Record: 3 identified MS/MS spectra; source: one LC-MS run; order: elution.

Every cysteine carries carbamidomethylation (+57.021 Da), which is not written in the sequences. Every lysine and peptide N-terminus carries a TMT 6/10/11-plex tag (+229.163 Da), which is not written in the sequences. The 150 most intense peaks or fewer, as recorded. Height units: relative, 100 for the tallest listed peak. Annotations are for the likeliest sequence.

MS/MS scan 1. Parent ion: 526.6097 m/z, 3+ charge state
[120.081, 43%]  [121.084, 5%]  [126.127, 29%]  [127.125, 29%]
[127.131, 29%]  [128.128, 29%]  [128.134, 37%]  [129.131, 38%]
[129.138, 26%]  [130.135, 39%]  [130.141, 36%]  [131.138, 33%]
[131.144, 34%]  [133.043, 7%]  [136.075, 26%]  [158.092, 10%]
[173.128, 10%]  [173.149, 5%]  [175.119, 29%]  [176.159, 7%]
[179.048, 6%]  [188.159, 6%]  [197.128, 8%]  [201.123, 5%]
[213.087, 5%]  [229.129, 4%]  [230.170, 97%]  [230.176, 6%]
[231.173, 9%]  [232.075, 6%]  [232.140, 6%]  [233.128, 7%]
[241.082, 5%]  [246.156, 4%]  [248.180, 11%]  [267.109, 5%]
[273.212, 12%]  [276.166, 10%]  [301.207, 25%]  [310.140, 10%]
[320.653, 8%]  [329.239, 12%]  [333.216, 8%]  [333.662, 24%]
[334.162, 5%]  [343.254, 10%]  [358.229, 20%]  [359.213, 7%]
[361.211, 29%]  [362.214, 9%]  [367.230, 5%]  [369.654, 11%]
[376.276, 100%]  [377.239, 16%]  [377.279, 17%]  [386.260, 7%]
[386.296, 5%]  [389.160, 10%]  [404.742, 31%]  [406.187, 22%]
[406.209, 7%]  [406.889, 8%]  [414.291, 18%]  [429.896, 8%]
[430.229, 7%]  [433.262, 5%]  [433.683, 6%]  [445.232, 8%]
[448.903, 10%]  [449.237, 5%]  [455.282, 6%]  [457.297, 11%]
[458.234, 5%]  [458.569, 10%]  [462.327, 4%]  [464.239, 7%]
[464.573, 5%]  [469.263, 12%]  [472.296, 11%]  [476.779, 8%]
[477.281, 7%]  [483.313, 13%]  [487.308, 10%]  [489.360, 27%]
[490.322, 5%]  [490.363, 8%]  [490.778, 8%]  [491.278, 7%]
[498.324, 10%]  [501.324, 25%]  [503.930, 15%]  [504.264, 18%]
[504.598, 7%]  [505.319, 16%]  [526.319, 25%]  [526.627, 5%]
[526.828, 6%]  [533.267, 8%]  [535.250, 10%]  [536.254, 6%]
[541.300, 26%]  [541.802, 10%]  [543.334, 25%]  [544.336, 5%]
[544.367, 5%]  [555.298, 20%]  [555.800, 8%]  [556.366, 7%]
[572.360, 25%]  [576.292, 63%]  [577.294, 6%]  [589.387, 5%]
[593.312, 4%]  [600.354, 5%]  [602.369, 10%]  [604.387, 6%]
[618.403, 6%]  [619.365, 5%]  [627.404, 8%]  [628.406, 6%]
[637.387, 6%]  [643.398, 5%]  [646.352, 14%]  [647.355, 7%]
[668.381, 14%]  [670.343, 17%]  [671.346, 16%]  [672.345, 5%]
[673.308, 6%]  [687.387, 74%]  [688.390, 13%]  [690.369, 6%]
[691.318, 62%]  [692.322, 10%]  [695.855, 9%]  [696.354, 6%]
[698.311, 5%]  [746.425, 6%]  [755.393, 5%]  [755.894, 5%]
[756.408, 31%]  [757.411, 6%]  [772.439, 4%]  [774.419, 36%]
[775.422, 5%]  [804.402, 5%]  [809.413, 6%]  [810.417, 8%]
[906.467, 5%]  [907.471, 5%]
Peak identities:
* 126.13 = reporter ion
* 127.13 = reporter ion
* 127.13 = reporter ion
* 128.13 = reporter ion
* 128.13 = reporter ion
* 129.13 = reporter ion
* 129.14 = reporter ion
* 130.14 = reporter ion
* 130.14 = reporter ion
* 131.14 = reporter ion
* 131.14 = reporter ion
* 133.04 = immonium C(cam)
* 158.09 = y1-NH3
* 175.12 = y1
* 229.13 = y2-NH3
* 230.17 = cleaved tag
* 231.17 = cleaved tag isotope
* 246.16 = y2
* 273.21 = a1
* 301.21 = b1
* 386.30 = a2
* 389.16 = y3-NH3
* 406.19 = y3
* 414.29 = b2
* 483.31 = b3-H2O
* 501.32 = b3
* 544.37 = a4
* 572.36 = b4
* 576.29 = y5
* 577.29 = y5 isotope
* 673.31 = y6-H2O
* 687.39 = b5
* 688.39 = b5 isotope
* 691.32 = y6
* 692.32 = y6 isotope
* 746.43 = a6
* 756.41 = b6-H2O
* 757.41 = b6-H2O isotope
* 774.42 = b6
* 775.42 = b6 isotope
* 804.40 = y7
Peptide candidates:
- AISADSIDGICAR (0.99)
Formula: C62[13C]4H113N18[15N]O23S | Theoretical neutral mass: 1576.8082 Da | Source protein: DCN1-like protein 3 (Dcun1d3, Q4V8B2) | Observed mass: 1576.807 Da | Order not fixed by the main ion series: G9-I10

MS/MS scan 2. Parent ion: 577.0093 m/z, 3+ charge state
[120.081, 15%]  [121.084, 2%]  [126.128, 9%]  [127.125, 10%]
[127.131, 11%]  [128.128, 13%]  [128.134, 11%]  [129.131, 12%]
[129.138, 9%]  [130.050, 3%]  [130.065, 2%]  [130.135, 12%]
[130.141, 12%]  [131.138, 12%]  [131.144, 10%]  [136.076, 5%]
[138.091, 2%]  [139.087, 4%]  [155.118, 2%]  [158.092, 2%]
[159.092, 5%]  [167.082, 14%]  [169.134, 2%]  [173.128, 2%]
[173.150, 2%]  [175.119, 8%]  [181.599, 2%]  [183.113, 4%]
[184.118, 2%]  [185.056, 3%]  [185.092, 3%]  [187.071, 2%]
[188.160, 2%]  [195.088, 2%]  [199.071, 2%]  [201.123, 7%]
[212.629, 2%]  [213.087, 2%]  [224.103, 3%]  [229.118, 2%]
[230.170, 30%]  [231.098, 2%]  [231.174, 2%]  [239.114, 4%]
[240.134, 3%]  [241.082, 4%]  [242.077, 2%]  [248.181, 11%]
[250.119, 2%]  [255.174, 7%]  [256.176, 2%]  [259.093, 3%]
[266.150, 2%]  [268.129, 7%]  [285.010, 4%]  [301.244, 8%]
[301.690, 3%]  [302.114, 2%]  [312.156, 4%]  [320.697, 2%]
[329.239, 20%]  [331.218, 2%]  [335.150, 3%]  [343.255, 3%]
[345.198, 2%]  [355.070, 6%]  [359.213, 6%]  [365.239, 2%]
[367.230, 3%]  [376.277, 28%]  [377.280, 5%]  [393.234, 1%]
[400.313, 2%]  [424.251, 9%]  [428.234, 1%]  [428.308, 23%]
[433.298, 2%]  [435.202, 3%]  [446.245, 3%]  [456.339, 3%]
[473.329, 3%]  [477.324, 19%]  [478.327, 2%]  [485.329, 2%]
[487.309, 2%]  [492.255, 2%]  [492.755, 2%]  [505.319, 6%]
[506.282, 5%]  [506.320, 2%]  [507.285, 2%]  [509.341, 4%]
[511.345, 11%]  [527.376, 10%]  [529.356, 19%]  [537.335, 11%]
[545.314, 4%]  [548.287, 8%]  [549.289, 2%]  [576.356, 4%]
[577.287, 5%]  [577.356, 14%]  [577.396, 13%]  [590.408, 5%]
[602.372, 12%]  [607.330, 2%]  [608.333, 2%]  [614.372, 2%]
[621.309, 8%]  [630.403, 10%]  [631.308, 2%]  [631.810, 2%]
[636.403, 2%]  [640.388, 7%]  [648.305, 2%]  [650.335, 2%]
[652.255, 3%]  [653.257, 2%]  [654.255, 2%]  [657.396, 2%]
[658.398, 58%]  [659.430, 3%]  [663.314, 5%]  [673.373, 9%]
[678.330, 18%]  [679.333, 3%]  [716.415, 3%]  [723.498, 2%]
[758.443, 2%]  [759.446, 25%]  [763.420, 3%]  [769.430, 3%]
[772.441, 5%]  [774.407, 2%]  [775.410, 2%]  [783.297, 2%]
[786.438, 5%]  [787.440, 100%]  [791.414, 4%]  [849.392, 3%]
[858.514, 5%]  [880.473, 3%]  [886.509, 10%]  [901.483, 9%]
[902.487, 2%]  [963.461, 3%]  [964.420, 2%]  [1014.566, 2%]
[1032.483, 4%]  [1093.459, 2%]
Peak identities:
* 126.13 = reporter ion
* 127.13 = reporter ion
* 127.13 = reporter ion
* 128.13 = reporter ion
* 128.13 = reporter ion
* 129.13 = reporter ion
* 129.14 = reporter ion
* 130.14 = reporter ion
* 130.14 = reporter ion
* 131.14 = reporter ion
* 131.14 = reporter ion
* 230.17 = cleaved tag
* 231.17 = cleaved tag isotope
* 301.69 = y3^2+
* 345.20 = b1
* 376.28 = y1
* 377.28 = y1 isotope
* 428.23 = b2-H2O
* 446.25 = b2
* 487.31 = y2-H2O
* 505.32 = y2
* 506.32 = y2 isotope
* 545.31 = b3
* 602.37 = y3
* 673.37 = b4
* 772.44 = b5
* 901.48 = b6
* 902.49 = b6 isotope
* 1014.57 = b7
Peptide candidates:
- DTVQVELIPEK (0.90)
Formula: C72[13C]8H135N15[15N]2O24 | Theoretical neutral mass: 1728.0075 Da | Source protein: Sorting nexin-8 (Snx8, A6K1S7) | Observed mass: 1728.006 Da | Order not fixed by the main ion series: none

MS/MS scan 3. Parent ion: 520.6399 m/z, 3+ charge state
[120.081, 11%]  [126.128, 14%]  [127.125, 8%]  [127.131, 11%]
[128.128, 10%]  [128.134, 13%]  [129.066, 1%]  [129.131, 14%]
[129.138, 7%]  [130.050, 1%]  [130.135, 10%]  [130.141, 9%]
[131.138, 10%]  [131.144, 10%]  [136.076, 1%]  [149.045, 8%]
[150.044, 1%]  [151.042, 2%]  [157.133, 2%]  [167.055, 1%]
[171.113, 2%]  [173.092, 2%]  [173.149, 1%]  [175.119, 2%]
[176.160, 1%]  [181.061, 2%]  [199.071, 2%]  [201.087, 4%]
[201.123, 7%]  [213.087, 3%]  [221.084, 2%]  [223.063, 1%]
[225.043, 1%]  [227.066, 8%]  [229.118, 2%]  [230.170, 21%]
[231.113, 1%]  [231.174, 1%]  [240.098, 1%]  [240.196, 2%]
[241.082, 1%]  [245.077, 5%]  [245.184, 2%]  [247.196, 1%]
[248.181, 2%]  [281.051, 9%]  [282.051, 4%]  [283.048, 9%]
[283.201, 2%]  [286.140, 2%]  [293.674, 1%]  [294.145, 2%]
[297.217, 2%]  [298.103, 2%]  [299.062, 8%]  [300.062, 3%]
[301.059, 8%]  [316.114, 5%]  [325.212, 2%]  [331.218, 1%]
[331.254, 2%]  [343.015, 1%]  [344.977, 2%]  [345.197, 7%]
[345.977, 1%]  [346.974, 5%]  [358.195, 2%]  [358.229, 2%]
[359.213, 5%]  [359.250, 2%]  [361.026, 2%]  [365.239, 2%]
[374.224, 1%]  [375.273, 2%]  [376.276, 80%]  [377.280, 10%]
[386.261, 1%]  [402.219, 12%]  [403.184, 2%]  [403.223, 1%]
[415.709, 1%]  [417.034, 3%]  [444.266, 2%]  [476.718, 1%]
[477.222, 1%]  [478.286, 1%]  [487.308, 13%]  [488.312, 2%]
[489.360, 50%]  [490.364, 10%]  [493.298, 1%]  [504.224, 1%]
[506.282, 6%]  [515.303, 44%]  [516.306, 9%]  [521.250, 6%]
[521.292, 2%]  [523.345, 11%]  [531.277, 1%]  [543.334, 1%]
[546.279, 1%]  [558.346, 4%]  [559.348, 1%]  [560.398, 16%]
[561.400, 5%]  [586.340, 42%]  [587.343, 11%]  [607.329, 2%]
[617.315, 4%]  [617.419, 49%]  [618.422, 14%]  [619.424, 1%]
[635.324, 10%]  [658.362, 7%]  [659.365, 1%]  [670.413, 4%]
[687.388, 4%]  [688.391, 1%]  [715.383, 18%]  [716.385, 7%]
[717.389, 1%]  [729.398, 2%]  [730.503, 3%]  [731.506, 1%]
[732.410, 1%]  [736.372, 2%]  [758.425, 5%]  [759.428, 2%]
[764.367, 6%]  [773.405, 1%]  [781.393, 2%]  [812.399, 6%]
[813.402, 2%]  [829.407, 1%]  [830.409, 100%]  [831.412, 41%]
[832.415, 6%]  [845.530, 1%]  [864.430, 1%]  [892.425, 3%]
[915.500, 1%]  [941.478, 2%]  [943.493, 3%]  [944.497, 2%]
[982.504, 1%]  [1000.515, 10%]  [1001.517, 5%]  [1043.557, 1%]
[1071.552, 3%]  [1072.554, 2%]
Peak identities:
* 126.13 = reporter ion
* 127.13 = reporter ion
* 127.13 = reporter ion
* 128.13 = reporter ion
* 128.13 = reporter ion
* 129.07 = internal-GA
* 129.13 = reporter ion
* 129.14 = reporter ion
* 130.14 = reporter ion
* 130.14 = reporter ion
* 131.14 = reporter ion
* 131.14 = reporter ion
* 171.11 = internal-GL
* 173.09 = internal-AE-CO
* 201.09 = internal-AE
* 201.12 = internal-DL-CO
* 227.07 = internal-ED-H2O
* 229.12 = internal-DL
* 230.17 = cleaved tag
* 231.17 = cleaved tag isotope
* 245.08 = internal-ED
* 245.18 = y2^2+
* 286.14 = internal-DLG
* 298.10 = internal-AED-H2O
* 316.11 = internal-AED
* 345.20 = b1
* 359.25 = y1-NH3
* 374.22 = a2
* 376.28 = y1
* 377.28 = y1 isotope
* 402.22 = b2
* 403.22 = b2 isotope
* 487.31 = a3
* 488.31 = a3 isotope
* 489.36 = y2
* 490.36 = y2 isotope
* 515.30 = b3
* 516.31 = b3 isotope
* 558.35 = a4
* 559.35 = a4 isotope
* 560.40 = y3
* 561.40 = y3 isotope
* 586.34 = b4
* 587.34 = b4 isotope
* 617.42 = y4
* 618.42 = y4 isotope
* 619.42 = y4 2nd isotope
* 687.39 = a5
* 688.39 = a5 isotope
* 715.38 = b5
* 716.39 = b5 isotope
* 717.39 = b5 2nd isotope
* 730.50 = y5
* 731.51 = y5 isotope
* 812.40 = b6-H2O
* 813.40 = b6-H2O isotope
* 830.41 = b6
* 831.41 = b6 isotope
* 832.42 = b6 2nd isotope
* 845.53 = y6
* 915.50 = a7
* 943.49 = b7
* 944.50 = b7 isotope
* 982.50 = b8-H2O
* 1000.52 = b8
* 1001.52 = b8 isotope
* 1043.56 = a9
* 1071.55 = b9
* 1072.55 = b9 isotope
Peptide candidates:
- DGLAEDLGALK (0.99)
Formula: C63[13C]8H120N14[15N]2O22 | Theoretical neutral mass: 1558.8972 Da | Observed mass: 1558.898 Da | Order not fixed by the main ion series: none

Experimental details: The origin of the sample is Rattus norvegicus. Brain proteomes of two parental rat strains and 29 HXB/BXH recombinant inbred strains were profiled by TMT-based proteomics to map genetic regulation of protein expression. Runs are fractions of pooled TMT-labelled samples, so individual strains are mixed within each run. Sample details: material: whole brain. Digestion protease: trypsin. Spectra were acquired by HCD fragmentation; the instrument was Orbitrap Fusion.